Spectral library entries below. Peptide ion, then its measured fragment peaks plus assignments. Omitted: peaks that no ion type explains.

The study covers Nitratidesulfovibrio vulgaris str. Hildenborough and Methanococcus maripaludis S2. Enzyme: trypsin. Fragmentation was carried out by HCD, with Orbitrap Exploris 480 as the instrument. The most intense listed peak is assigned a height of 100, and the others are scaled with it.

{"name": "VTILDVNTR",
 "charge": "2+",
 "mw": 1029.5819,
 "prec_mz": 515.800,
 "mz_array": [173.129,175.119,183.113,187.144,199.181,201.124,215.139,227.175,276.168,296.198,314.210,342.202,373.184,390.210,489.279,604.306,717.390,830.475,931.523],
 "intensity_array": [25.00,4.24,10.46,15.27,9.88,24.63,6.28,4.06,2.34,21.62,2.89,2.30,2.62,6.93,31.86,72.27,100.00,64.45,21.83],
 "label": ["a2","y1","b2-H2O","int. TI-CO","int. IL-CO","b2","int. TI","int. IL","y2","b3-H2O","b3","int. ILD","y3-NH3","y3","y4","y5","y6","y7","y8"]}
Estimated confidence: 99%